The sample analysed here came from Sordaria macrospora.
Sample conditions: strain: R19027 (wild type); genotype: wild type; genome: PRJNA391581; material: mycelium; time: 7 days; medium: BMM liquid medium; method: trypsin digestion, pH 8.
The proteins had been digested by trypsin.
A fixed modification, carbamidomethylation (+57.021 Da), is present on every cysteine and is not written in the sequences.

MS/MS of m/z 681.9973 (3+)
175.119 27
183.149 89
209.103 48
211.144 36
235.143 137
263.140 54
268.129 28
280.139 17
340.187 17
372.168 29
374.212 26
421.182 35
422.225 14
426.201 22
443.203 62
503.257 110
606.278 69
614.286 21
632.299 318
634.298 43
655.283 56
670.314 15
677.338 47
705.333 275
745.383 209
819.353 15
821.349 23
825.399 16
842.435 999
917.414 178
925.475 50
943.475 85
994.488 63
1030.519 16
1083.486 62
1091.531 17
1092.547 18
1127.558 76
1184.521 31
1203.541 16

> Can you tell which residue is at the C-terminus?
Arginine [R].

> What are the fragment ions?
175.119 is y_1 | 374.212 is y_3 | 503.257 is y_4 | 632.299 is y_5 | 745.383 is y_6 | 842.435 is y_7 | 943.475 is y_8 | 1030.519 is y_9 | 1127.558 is y_10 | 263.140 is b_2 | 426.201 is b_3 | 634.298 is b_5 | 705.333 is b_6 | 917.414 is b_8 | 614.286 is y_5-H2O | 925.475 is y_8-H2O | 1083.486 is b_10-H2O | 235.143 is a_2 | 677.338 is a_6 | 183.149 is internal PL-CO | 209.103 is internal AH | 211.144 is internal PL | 280.139 is internal AHA | 340.187 is internal PLE | 372.168 is internal YAH | 421.182 is internal HAPD | 443.203 is internal YAHA

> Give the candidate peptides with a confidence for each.
1. VYYAHAPDPSTPLEEQAR 0.99

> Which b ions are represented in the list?
b2, b3, b5, b6 and b8.

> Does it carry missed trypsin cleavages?
None.

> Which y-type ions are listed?
y1, y3, y4, y5, y6, y7, y8, y9 and y10.

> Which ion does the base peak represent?
The m/z 842.435 peak is y_7, meaning the last 7 residues (PLEEQAR), charge 1+.